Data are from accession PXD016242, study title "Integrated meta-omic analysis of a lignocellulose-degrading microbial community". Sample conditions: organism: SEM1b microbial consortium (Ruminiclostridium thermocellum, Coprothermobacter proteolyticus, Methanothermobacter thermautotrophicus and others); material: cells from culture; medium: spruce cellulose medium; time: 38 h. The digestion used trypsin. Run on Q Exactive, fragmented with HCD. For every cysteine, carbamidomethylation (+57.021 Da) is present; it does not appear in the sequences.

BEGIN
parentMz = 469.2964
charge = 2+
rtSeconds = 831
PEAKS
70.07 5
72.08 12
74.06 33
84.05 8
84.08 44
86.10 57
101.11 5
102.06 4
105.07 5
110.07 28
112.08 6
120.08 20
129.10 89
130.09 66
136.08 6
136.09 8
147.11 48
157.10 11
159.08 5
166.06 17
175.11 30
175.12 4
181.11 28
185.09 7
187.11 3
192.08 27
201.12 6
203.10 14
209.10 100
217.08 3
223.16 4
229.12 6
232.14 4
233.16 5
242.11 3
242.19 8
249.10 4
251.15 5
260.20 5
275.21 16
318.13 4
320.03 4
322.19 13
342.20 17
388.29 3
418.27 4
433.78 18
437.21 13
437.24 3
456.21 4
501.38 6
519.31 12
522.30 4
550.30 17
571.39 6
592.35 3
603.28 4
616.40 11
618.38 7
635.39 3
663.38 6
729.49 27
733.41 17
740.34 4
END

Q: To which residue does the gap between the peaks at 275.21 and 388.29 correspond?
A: They sit 113.08 apart, and that matches leucine or isoleucine (L/I) (residue mass 113.08).

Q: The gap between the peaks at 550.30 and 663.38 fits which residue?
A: Observed difference: 113.08. Matching residue: leucine or isoleucine (L/I). Residue mass: 113.08.

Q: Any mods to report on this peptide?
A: None.

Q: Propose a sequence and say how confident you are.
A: VEHALLKK (strong, 95%)

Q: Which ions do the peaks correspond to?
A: y1-H2O+ (129.10); y1-NH3+ (130.09); immonium L/I (86.10); y1+ (147.11); immonium K-NH3 (84.08); immonium H (110.07); b5+ (550.30); y2+ (275.21); b4+ (437.21); internal-HAL (322.19); immonium V (72.08); immonium E-H2O (84.05); b6+ (663.38); b2+ (229.12); y4+ (501.38); a2+ (201.12); immonium K (101.11); immonium E (102.06); a5+ (522.30); a6+ (635.39); y3+ (388.29)
Apparently also in the isolation window: TTDVTGTIK (2+), giving b2+ (203.10); y2+ (260.20); b3+ (318.13); y4+ (418.27); y5+ (519.31); y6+ (618.38); y7+ (733.41)